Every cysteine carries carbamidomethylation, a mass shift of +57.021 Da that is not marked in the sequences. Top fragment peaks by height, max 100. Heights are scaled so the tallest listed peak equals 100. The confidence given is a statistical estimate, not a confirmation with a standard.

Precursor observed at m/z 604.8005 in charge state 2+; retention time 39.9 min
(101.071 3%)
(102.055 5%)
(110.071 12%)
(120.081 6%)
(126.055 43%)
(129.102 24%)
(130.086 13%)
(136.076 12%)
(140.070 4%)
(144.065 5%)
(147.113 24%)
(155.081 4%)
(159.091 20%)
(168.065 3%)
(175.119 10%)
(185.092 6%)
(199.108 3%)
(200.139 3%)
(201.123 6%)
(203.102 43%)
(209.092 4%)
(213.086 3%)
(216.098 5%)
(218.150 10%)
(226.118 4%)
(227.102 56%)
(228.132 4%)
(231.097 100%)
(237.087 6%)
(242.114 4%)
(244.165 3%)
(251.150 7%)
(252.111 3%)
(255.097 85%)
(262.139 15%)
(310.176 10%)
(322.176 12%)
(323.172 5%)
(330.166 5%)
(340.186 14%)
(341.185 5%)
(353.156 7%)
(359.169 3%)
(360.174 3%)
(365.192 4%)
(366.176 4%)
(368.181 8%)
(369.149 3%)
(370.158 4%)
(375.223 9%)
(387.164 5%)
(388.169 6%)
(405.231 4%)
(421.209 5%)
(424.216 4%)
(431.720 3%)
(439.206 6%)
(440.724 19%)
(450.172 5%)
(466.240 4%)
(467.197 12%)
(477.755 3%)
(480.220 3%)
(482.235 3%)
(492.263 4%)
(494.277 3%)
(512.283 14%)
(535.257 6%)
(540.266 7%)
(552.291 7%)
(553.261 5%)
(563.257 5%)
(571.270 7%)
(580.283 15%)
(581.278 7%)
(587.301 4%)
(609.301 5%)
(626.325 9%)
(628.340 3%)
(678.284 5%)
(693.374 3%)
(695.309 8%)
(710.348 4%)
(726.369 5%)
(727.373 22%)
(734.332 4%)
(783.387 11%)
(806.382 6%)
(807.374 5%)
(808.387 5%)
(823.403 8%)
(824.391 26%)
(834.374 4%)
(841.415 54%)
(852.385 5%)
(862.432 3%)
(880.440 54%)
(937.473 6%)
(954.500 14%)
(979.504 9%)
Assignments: 147.113 y1 | 262.139 y2 | 375.223 y3 | 512.283 y4 | 626.325 y5 | 727.373 y6 | 841.415 y7 | 421.209 y7(2+) | 954.500 y8 | 477.755 y8(2+) | 126.055 b1 | 255.097 b2 | 368.181 b3 | 834.374 b7 | 129.102 y1-H2O | 130.086 y1-NH3 | 494.277 y4-H2O | 609.301 y5-NH3 | 710.348 y6-NH3 | 823.403 y7-H2O | 824.391 y7-NH3 | 937.473 y8-NH3 | 237.087 b2-H2O | 227.102 a2 | 340.186 a3 | 806.382 a7 | 200.139 internal-IN-CO | 216.098 internal-NT | 228.132 internal-IN | 251.150 internal-HL | 252.111 internal-NH | 353.156 internal-TNH | 365.192 internal-NHL | 366.176 internal-HLD | 466.240 internal-TNHL | 467.197 internal-NTNH | 480.220 internal-NHLD | 102.055 imm E | 110.071 imm H
Assignment: (fo)-PEINTNHLDK (confidence 0.85)
PTMs: formylation on the N-terminus | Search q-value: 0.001 | Protein match: Isopentenyl-diphosphate Delta-isomerase 1 (IDI1, Q13907) | Position in protein: 2-11 | Taxon: Homo sapiens | Neutral mass: 1207.586 Da

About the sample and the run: The specimen is from Homo sapiens. Conditions of this sample: strain: VCaP; material: prostate cancer cell line. The sample was digested using trypsin. How were the spectra acquired? On Q Exactive Plus, using HCD.